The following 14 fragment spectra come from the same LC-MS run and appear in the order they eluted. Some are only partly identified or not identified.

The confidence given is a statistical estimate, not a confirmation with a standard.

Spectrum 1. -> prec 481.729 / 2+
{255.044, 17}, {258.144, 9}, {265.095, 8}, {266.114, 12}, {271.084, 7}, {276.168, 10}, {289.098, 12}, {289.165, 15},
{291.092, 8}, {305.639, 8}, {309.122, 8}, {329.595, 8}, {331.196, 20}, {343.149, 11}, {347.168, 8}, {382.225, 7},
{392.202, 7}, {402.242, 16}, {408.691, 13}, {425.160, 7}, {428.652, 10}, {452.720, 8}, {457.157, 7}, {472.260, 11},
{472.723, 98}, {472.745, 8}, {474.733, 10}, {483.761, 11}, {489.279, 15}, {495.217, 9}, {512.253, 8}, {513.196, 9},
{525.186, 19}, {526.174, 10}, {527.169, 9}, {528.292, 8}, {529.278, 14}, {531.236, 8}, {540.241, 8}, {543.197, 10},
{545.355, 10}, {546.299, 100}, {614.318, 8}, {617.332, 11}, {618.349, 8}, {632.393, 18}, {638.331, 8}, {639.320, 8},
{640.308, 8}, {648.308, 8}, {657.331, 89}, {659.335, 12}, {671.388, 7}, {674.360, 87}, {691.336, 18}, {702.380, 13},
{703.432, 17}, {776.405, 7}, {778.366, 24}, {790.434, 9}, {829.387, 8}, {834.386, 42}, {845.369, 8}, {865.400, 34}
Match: QC[Carbamidomethyl]QGSINR
How sure: 98%
Share of listed intensity explained: 52%
Precursor neutral mass: 961.443 Da
Residues whose order the peaks leave open: N7-R8
Ion assignments:
{255.044, 17} ?, {258.144, 9} internal-GSI, {265.095, 8} ?, {266.114, 12} ?, {271.084, 7} b2-H2O, {276.168, 10} ?, {289.098, 12} b2, {289.165, 15} y2,
{291.092, 8} ?, {305.639, 8} ?, {309.122, 8} ?, {329.595, 8} ?, {331.196, 20} ?, {343.149, 11} ?, {347.168, 8} ?, {382.225, 7} ?,
{392.202, 7} ?, {402.242, 16} y3, {408.691, 13} y7-H2O++, {425.160, 7} ?, {428.652, 10} ?, {452.720, 8} ?, {457.157, 7} b4-NH3, {472.260, 11} y4-NH3,
{472.723, 98} prec-H2O++, {472.745, 8} ?, {474.733, 10} ?, {483.761, 11} ?, {489.279, 15} y4, {495.217, 9} ?, {512.253, 8} ?, {513.196, 9} ?,
{525.186, 19} ?, {526.174, 10} ?, {527.169, 9} ?, {528.292, 8} y5-H2O, {529.278, 14} y5-NH3, {531.236, 8} ?, {540.241, 8} ?, {543.197, 10} b5-H2O,
{545.355, 10} ?, {546.299, 100} y5, {614.318, 8} ?, {617.332, 11} ?, {618.349, 8} ?, {632.393, 18} ?, {638.331, 8} ?, {639.320, 8} ?,
{640.308, 8} ?, {648.308, 8} ?, {657.331, 89} y6-NH3, {659.335, 12} ?, {671.388, 7} ?, {674.360, 87} y6, {691.336, 18} ?, {702.380, 13} ?,
{703.432, 17} ?, {776.405, 7} ?, {778.366, 24} ?, {790.434, 9} ?, {829.387, 8} ?, {834.386, 42} y7, {845.369, 8} ?, {865.400, 34} ?

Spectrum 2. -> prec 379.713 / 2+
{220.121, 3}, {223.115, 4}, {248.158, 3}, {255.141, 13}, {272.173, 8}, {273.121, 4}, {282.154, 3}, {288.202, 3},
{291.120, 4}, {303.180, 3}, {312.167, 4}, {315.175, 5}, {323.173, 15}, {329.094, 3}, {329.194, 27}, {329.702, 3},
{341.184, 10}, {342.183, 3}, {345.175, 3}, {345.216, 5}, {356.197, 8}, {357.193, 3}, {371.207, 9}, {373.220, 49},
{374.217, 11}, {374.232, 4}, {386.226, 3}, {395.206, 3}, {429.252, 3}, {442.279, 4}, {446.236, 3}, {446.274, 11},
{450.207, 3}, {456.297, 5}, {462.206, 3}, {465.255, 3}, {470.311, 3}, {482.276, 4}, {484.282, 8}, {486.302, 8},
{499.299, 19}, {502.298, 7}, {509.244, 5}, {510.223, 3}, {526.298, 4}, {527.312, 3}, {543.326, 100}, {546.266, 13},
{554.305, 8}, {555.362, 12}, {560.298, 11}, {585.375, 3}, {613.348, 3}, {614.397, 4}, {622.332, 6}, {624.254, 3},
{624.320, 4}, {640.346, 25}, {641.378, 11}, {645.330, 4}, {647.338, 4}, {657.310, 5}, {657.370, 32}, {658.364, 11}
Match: TNGITPR
How sure: 85%
Runners-up: something else 15%
Share of listed intensity explained: 46%
Precursor neutral mass: 757.411 Da
Residues whose order the peaks leave open: P6-R7
Ion assignments:
{220.121, 3} ?, {223.115, 4} ?, {248.158, 3} ?, {255.141, 13} ?, {272.173, 8} y2, {273.121, 4} b3, {282.154, 3} ?, {288.202, 3} ?,
{291.120, 4} ?, {303.180, 3} ?, {312.167, 4} ?, {315.175, 5} ?, {323.173, 15} ?, {329.094, 3} ?, {329.194, 27} y6++, {329.702, 3} ?,
{341.184, 10} ?, {342.183, 3} ?, {345.175, 3} ?, {345.216, 5} ?, {356.197, 8} y3-NH3, {357.193, 3} ?, {371.207, 9} ?, {373.220, 49} y3,
{374.217, 11} ?, {374.232, 4} ?, {386.226, 3} ?, {395.206, 3} ?, {429.252, 3} ?, {442.279, 4} ?, {446.236, 3} ?, {446.274, 11} ?,
{450.207, 3} ?, {456.297, 5} ?, {462.206, 3} ?, {465.255, 3} ?, {470.311, 3} ?, {482.276, 4} ?, {484.282, 8} ?, {486.302, 8} y4,
{499.299, 19} ?, {502.298, 7} ?, {509.244, 5} ?, {510.223, 3} ?, {526.298, 4} y5-NH3, {527.312, 3} ?, {543.326, 100} y5, {546.266, 13} ?,
{554.305, 8} ?, {555.362, 12} ?, {560.298, 11} ?, {585.375, 3} ?, {613.348, 3} ?, {614.397, 4} ?, {622.332, 6} ?, {624.254, 3} ?,
{624.320, 4} ?, {640.346, 25} y6-NH3, {641.378, 11} ?, {645.330, 4} ?, {647.338, 4} ?, {657.310, 5} ?, {657.370, 32} y6, {658.364, 11} ?

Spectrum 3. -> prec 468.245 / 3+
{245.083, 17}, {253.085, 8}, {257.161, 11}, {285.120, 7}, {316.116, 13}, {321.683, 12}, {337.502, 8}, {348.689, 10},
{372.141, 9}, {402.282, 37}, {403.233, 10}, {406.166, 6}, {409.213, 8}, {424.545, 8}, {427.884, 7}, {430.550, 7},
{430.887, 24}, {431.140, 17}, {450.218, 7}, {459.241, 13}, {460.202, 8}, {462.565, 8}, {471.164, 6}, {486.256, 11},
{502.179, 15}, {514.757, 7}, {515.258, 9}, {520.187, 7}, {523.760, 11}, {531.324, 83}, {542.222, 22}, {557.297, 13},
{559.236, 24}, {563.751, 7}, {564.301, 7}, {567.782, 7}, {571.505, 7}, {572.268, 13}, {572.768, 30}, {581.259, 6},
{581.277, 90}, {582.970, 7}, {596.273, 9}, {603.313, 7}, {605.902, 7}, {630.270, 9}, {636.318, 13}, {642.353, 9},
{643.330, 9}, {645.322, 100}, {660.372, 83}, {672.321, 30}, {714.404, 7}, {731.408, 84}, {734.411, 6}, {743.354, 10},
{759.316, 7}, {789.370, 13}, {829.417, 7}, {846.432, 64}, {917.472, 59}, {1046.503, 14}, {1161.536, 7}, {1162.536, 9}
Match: IKDEADAEEVRK
How sure: 98%
Share of listed intensity explained: 74%
Precursor neutral mass: 1401.713 Da
Residues whose order the peaks leave open: V10-K12
Ion assignments:
{245.083, 17} ?, {253.085, 8} ?, {257.161, 11} y4-H2O++, {285.120, 7} ?, {316.116, 13} internal-DEA, {321.683, 12} y5-H2O++, {337.502, 8} ?, {348.689, 10} ?,
{372.141, 9} ?, {402.282, 37} y3, {403.233, 10} ?, {406.166, 6} ?, {409.213, 8} ?, {424.545, 8} ?, {427.884, 7} ?, {430.550, 7} y11+++,
{430.887, 24} ?, {431.140, 17} internal-DEAD, {450.218, 7} ?, {459.241, 13} y8++, {460.202, 8} ?, {462.565, 8} prec-NH3+++, {471.164, 6} ?, {486.256, 11} b4,
{502.179, 15} ?, {514.757, 7} y9-H2O++, {515.258, 9} y9-H2O++ 13C, {520.187, 7} ?, {523.760, 11} y9++, {531.324, 83} y4, {542.222, 22} ?, {557.297, 13} b5,
{559.236, 24} ?, {563.751, 7} ?, {564.301, 7} ?, {567.782, 7} ?, {571.505, 7} ?, {572.268, 13} y10-H2O++, {572.768, 30} y10-NH3++, {581.259, 6} ?,
{581.277, 90} y10++, {582.970, 7} ?, {596.273, 9} ?, {603.313, 7} ?, {605.902, 7} ?, {630.270, 9} ?, {636.318, 13} y11-H2O++, {642.353, 9} y5-H2O,
{643.330, 9} y5-NH3, {645.322, 100} y11++, {660.372, 83} y5, {672.321, 30} b6, {714.404, 7} ?, {731.408, 84} y6, {734.411, 6} ?, {743.354, 10} b7,
{759.316, 7} ?, {789.370, 13} ?, {829.417, 7} y7-NH3, {846.432, 64} y7, {917.472, 59} y8, {1046.503, 14} y9, {1161.536, 7} y10, {1162.536, 9} y10 13C

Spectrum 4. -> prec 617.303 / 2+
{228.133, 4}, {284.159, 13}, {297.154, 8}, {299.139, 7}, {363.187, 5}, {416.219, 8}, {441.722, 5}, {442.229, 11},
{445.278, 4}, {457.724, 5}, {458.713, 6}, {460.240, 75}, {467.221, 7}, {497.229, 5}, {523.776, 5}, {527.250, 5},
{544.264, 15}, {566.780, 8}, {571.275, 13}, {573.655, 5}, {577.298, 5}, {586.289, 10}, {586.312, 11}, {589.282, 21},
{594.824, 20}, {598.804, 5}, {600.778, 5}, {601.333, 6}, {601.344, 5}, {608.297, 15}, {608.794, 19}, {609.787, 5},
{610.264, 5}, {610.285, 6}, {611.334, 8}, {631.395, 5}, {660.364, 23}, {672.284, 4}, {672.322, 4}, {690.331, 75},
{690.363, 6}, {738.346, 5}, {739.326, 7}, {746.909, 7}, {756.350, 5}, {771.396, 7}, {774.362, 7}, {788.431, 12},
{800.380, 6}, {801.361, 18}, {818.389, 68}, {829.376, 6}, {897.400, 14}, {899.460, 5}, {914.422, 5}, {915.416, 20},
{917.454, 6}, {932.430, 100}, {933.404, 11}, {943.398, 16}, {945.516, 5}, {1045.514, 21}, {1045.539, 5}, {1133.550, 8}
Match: QVSTQTEPESK
How sure: 45%
Runners-up: QVSTQTPEESK 25%; something else 30%
Two adjacent residues could be the other way round.
Precursor neutral mass: 1232.591 Da
Ion assignments (top candidate):
{228.133, 4} b2, {284.159, 13} ?, {297.154, 8} b3-H2O, {299.139, 7} ?, {363.187, 5} y3, {416.219, 8} ?, {441.722, 5} ?, {442.229, 11} y4-H2O,
{445.278, 4} ?, {457.724, 5} ?, {458.713, 6} ?, {460.240, 75} y4, {467.221, 7} ?, {497.229, 5} ?, {523.776, 5} ?, {527.250, 5} b5-NH3,
{544.264, 15} ?, {566.780, 8} ?, {571.275, 13} y5-H2O, {573.655, 5} ?, {577.298, 5} ?, {586.289, 10} ?, {586.312, 11} ?, {589.282, 21} y5,
{594.824, 20} ?, {598.804, 5} ?, {600.778, 5} ?, {601.333, 6} ?, {601.344, 5} ?, {608.297, 15} prec-H2O++, {608.794, 19} prec-NH3++, {609.787, 5} ?,
{610.264, 5} ?, {610.285, 6} ?, {611.334, 8} ?, {631.395, 5} ?, {660.364, 23} ?, {672.284, 4} ?, {672.322, 4} y6-H2O, {690.331, 75} y6,
{690.363, 6} ?, {738.346, 5} ?, {739.326, 7} ?, {746.909, 7} ?, {756.350, 5} b7-H2O, {771.396, 7} ?, {774.362, 7} b7, {788.431, 12} ?,
{800.380, 6} y7-H2O, {801.361, 18} y7-NH3, {818.389, 68} y7, {829.376, 6} ?, {897.400, 14} ?, {899.460, 5} ?, {914.422, 5} ?, {915.416, 20} ?,
{917.454, 6} ?, {932.430, 100} ?, {933.404, 11} ?, {943.398, 16} ?, {945.516, 5} ?, {1045.514, 21} ?, {1045.539, 5} ?, {1133.550, 8} ?

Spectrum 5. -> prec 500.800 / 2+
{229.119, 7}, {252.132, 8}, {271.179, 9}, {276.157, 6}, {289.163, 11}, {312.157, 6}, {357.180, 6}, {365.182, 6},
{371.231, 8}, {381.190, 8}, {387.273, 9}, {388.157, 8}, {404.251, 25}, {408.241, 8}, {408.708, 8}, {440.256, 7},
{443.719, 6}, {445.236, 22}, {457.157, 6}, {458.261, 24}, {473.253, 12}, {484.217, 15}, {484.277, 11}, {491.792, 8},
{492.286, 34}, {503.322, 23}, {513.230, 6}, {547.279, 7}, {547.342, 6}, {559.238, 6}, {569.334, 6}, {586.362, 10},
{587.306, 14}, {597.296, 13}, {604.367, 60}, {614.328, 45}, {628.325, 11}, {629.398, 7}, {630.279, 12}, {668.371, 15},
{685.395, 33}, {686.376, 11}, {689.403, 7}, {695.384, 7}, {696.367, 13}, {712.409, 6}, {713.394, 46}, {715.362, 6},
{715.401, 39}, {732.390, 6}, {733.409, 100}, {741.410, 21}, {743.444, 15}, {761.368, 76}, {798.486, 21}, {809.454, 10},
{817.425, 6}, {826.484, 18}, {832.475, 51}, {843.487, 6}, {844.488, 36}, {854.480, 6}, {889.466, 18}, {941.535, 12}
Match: RTNELVLR
How sure: 95%
Share of listed intensity explained: 29%
Precursor neutral mass: 999.585 Da
Residues whose order the peaks leave open: E4-L5
Ion assignments:
{229.119, 7} ?, {252.132, 8} ?, {271.179, 9} y2-NH3, {276.157, 6} ?, {289.163, 11} ?, {312.157, 6} ?, {357.180, 6} internal-NEL, {365.182, 6} ?,
{371.231, 8} ?, {381.190, 8} ?, {387.273, 9} y3, {388.157, 8} ?, {404.251, 25} ?, {408.241, 8} ?, {408.708, 8} ?, {440.256, 7} ?,
{443.719, 6} ?, {445.236, 22} ?, {457.157, 6} ?, {458.261, 24} ?, {473.253, 12} ?, {484.217, 15} b4-NH3, {484.277, 11} ?, {491.792, 8} prec-H2O++,
{492.286, 34} prec-NH3++, {503.322, 23} ?, {513.230, 6} ?, {547.279, 7} ?, {547.342, 6} ?, {559.238, 6} ?, {569.334, 6} ?, {586.362, 10} ?,
{587.306, 14} ?, {597.296, 13} b5-NH3, {604.367, 60} ?, {614.328, 45} b5, {628.325, 11} ?, {629.398, 7} y5, {630.279, 12} ?, {668.371, 15} ?,
{685.395, 33} ?, {686.376, 11} ?, {689.403, 7} ?, {695.384, 7} b6-H2O, {696.367, 13} b6-NH3, {712.409, 6} ?, {713.394, 46} b6, {715.362, 6} ?,
{715.401, 39} ?, {732.390, 6} ?, {733.409, 100} ?, {741.410, 21} ?, {743.444, 15} y6, {761.368, 76} ?, {798.486, 21} a7, {809.454, 10} b7-NH3,
{817.425, 6} ?, {826.484, 18} b7, {832.475, 51} ?, {843.487, 6} ?, {844.488, 36} y7, {854.480, 6} ?, {889.466, 18} ?, {941.535, 12} ?

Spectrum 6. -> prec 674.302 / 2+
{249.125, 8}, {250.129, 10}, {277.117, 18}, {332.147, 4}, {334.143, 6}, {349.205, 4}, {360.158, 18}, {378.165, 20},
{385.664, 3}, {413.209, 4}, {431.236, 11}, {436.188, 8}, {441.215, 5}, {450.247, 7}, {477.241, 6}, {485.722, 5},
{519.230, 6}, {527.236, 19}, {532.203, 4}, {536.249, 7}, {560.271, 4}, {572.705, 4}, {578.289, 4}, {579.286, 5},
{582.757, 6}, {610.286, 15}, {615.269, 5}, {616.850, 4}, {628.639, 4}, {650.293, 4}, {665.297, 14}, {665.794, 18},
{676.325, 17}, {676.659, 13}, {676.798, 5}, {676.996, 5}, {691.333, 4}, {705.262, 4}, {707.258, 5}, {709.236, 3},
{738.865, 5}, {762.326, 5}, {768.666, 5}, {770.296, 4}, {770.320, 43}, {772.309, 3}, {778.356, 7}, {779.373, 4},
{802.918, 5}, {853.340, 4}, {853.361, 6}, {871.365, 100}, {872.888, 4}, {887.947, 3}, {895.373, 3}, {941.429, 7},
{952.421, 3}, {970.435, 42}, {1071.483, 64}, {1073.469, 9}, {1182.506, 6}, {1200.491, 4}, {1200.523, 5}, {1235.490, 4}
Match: none found
Precursor neutral mass: 1346.589 Da

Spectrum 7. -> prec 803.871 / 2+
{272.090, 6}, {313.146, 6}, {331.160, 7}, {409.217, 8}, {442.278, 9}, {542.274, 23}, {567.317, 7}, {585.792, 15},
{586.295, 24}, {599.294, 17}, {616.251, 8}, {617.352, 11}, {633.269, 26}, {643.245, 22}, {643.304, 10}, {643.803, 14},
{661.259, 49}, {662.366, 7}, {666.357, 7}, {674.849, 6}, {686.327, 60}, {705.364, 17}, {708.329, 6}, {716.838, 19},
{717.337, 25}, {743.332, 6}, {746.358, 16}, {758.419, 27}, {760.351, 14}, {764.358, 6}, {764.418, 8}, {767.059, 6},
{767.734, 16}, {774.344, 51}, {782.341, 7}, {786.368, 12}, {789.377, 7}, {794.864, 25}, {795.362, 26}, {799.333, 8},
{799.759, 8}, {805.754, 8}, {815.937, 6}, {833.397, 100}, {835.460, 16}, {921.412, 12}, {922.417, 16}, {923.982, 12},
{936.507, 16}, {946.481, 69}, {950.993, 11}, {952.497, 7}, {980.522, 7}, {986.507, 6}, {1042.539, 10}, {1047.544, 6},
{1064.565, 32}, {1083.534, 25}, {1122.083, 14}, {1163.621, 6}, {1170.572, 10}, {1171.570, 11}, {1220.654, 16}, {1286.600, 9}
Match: no confident match
Precursor neutral mass: 1605.727 Da

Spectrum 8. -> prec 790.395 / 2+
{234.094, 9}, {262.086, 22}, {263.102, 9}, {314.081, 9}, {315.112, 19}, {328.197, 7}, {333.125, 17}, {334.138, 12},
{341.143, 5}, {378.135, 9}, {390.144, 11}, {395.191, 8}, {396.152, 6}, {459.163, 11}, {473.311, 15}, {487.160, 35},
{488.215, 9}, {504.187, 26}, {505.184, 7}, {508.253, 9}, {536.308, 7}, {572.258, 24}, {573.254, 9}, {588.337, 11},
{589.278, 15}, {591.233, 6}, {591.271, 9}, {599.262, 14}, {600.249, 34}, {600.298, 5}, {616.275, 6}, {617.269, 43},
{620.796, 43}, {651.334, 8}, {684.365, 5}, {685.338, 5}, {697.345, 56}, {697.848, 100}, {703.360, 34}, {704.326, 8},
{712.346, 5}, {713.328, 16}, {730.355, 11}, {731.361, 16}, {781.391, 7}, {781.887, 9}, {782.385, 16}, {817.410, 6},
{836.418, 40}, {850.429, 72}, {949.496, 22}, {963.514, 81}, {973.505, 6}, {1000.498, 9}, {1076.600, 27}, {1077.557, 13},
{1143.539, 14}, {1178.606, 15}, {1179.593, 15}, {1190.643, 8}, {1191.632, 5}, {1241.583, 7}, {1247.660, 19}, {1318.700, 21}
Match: QNM[Oxidation]NILC[Carbamidomethyl]SIIETK
How sure: 80%
Runners-up: something else 20%
Precursor neutral mass: 1578.775 Da
Ion assignments:
{234.094, 9} ?, {262.086, 22} ?, {263.102, 9} ?, {314.081, 9} ?, {315.112, 19} ?, {328.197, 7} ?, {333.125, 17} ?, {334.138, 12} ?,
{341.143, 5} ?, {378.135, 9} ?, {390.144, 11} b3, {395.191, 8} ?, {396.152, 6} ?, {459.163, 11} ?, {473.311, 15} ?, {487.160, 35} b4-NH3,
{488.215, 9} ?, {504.187, 26} b4, {505.184, 7} ?, {508.253, 9} ?, {536.308, 7} ?, {572.258, 24} ?, {573.254, 9} ?, {588.337, 11} ?,
{589.278, 15} a5, {591.233, 6} ?, {591.271, 9} ?, {599.262, 14} b5-H2O, {600.249, 34} b5-NH3, {600.298, 5} ?, {616.275, 6} ?, {617.269, 43} b5,
{620.796, 43} ?, {651.334, 8} ?, {684.365, 5} ?, {685.338, 5} ?, {697.345, 56} ?, {697.848, 100} ?, {703.360, 34} ?, {704.326, 8} ?,
{712.346, 5} b6-H2O, {713.328, 16} b6-NH3, {730.355, 11} b6, {731.361, 16} ?, {781.391, 7} prec-H2O++, {781.887, 9} prec-NH3++, {782.385, 16} prec-NH3++ 13C, {817.410, 6} ?,
{836.418, 40} ?, {850.429, 72} y7, {949.496, 22} ?, {963.514, 81} y8, {973.505, 6} ?, {1000.498, 9} ?, {1076.600, 27} y9, {1077.557, 13} ?,
{1143.539, 14} ?, {1178.606, 15} ?, {1179.593, 15} ?, {1190.643, 8} y10, {1191.632, 5} ?, {1241.583, 7} ?, {1247.660, 19} ?, {1318.700, 21} ?

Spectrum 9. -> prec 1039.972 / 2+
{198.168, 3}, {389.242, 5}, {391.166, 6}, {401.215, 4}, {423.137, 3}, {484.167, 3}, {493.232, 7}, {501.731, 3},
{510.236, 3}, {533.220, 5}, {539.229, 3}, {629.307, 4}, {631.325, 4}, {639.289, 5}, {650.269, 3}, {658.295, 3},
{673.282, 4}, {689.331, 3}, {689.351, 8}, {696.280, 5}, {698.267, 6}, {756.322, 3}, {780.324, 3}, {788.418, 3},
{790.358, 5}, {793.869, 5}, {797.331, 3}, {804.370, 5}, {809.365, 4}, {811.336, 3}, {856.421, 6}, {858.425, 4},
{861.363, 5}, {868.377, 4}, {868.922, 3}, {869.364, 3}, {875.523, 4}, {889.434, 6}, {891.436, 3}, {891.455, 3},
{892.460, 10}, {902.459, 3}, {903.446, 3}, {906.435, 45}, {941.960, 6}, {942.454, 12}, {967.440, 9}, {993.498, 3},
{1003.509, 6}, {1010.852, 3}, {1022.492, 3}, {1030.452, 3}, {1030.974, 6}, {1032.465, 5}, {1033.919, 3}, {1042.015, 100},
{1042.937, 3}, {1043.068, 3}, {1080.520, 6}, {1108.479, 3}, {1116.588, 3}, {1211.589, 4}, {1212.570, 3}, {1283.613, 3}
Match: FDQFC[Carbamidomethyl]VASMTGGYQAQIR
How sure: 55%
Runners-up: something else 45%
Precursor neutral mass: 2077.929 Da
Ion assignments:
{198.168, 3} ?, {389.242, 5} ?, {391.166, 6} b3, {401.215, 4} ?, {423.137, 3} ?, {484.167, 3} ?, {493.232, 7} ?, {501.731, 3} ?,
{510.236, 3} ?, {533.220, 5} ?, {539.229, 3} ?, {629.307, 4} ?, {631.325, 4} ?, {639.289, 5} ?, {650.269, 3} ?, {658.295, 3} ?,
{673.282, 4} ?, {689.331, 3} ?, {689.351, 8} ?, {696.280, 5} ?, {698.267, 6} b5, {756.322, 3} ?, {780.324, 3} ?, {788.418, 3} ?,
{790.358, 5} ?, {793.869, 5} ?, {797.331, 3} b6, {804.370, 5} ?, {809.365, 4} ?, {811.336, 3} ?, {856.421, 6} ?, {858.425, 4} ?,
{861.363, 5} ?, {868.377, 4} b7, {868.922, 3} ?, {869.364, 3} ?, {875.523, 4} ?, {889.434, 6} ?, {891.436, 3} ?, {891.455, 3} ?,
{892.460, 10} y8, {902.459, 3} ?, {903.446, 3} ?, {906.435, 45} ?, {941.960, 6} ?, {942.454, 12} ?, {967.440, 9} ?, {993.498, 3} y9,
{1003.509, 6} ?, {1010.852, 3} ?, {1022.492, 3} ?, {1030.452, 3} ?, {1030.974, 6} prec-H2O++, {1032.465, 5} ?, {1033.919, 3} ?, {1042.015, 100} ?,
{1042.937, 3} ?, {1043.068, 3} ?, {1080.520, 6} ?, {1108.479, 3} ?, {1116.588, 3} ?, {1211.589, 4} y11, {1212.570, 3} ?, {1283.613, 3} ?

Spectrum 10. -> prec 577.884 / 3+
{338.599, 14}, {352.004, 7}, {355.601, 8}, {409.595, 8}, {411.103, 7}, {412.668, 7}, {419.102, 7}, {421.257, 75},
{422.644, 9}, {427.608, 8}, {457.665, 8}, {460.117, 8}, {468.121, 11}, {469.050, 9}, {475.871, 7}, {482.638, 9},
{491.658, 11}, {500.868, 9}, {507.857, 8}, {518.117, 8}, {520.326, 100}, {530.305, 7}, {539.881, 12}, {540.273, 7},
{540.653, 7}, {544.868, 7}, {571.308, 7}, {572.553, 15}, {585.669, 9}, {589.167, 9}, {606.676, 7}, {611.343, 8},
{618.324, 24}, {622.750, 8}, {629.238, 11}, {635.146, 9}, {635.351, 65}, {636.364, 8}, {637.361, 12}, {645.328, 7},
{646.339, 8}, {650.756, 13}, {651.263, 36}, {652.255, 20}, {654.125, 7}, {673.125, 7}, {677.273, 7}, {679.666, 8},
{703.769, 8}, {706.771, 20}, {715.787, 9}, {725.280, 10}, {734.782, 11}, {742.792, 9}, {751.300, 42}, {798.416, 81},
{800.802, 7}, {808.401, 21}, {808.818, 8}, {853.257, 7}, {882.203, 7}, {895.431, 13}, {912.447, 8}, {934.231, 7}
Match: unknown
Precursor neutral mass: 1730.630 Da

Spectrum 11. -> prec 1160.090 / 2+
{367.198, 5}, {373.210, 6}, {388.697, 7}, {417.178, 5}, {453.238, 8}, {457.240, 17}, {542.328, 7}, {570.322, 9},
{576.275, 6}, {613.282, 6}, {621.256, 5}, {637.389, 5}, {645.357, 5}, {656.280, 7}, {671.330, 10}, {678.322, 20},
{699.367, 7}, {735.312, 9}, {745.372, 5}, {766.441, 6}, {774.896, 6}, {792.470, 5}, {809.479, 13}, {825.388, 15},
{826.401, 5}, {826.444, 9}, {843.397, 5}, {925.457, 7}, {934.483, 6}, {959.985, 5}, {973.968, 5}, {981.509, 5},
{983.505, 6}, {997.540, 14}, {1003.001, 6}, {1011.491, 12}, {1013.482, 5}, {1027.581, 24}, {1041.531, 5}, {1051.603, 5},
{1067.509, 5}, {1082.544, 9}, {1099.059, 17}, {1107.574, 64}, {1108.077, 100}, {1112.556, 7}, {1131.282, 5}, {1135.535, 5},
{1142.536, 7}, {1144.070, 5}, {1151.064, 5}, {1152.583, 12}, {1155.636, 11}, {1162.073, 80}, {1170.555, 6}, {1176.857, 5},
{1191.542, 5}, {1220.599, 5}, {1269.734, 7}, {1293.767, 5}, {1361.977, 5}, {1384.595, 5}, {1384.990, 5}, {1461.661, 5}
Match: unknown
Precursor neutral mass: 2318.165 Da

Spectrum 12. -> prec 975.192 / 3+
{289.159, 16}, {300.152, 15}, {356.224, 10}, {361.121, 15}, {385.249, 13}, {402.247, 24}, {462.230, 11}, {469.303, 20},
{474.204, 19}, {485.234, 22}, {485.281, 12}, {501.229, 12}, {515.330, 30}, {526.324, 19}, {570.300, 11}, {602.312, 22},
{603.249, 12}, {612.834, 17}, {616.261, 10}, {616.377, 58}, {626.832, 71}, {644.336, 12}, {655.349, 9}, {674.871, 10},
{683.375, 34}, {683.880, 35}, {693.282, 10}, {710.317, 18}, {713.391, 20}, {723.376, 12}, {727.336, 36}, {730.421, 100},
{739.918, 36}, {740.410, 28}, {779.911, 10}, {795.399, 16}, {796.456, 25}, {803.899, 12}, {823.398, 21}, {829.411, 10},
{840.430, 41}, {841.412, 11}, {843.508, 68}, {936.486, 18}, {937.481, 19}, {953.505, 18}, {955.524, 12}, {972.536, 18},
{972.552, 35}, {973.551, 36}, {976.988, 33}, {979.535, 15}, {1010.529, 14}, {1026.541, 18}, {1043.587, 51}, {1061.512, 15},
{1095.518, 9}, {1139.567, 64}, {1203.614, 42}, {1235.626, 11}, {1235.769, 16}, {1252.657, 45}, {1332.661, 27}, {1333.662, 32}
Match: no confident match
Precursor neutral mass: 2922.554 Da

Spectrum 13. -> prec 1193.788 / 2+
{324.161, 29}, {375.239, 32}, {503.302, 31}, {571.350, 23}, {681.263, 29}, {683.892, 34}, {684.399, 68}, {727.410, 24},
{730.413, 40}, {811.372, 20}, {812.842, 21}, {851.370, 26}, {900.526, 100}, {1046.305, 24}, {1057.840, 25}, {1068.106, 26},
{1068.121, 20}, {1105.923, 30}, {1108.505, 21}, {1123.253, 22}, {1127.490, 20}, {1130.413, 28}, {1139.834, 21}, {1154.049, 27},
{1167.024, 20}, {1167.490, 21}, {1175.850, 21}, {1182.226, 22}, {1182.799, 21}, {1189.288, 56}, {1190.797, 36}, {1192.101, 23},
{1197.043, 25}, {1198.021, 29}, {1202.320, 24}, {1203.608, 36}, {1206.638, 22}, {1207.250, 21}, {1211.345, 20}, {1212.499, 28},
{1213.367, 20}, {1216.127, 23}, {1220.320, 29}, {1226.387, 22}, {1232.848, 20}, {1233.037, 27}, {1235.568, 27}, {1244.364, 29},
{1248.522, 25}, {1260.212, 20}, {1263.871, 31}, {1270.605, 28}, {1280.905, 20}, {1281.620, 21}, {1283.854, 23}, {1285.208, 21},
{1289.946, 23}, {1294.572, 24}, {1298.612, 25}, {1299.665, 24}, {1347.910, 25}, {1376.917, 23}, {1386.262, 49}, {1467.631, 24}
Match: not identified
Precursor neutral mass: 2385.561 Da

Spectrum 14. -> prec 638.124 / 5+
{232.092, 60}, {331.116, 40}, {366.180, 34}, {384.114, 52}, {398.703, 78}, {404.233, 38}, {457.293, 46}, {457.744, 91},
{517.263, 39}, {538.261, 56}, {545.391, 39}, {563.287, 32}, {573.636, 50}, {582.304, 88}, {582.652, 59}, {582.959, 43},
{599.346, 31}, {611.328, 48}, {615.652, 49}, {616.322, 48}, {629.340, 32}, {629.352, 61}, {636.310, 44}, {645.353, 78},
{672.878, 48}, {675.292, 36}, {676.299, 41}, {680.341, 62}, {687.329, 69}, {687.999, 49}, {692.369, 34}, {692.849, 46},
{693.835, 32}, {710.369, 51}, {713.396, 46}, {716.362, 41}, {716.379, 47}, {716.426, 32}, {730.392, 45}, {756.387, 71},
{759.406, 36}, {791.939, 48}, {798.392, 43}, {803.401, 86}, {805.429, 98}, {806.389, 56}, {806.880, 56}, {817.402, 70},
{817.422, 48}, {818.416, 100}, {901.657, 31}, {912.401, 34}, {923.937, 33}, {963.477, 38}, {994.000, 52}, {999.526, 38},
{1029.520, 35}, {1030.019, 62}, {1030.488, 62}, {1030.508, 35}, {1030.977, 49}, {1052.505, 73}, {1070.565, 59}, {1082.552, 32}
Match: unassigned
Precursor neutral mass: 3185.584 Da

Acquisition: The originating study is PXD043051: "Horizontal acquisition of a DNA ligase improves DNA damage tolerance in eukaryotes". The specimen is from Adineta vaga. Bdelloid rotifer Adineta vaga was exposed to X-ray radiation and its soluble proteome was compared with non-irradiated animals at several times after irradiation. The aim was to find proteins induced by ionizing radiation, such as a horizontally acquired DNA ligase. Recorded for this sample: material: whole animal soluble protein extract. For digestion, trypsin was used. Note that the instrument was timsTOF Pro.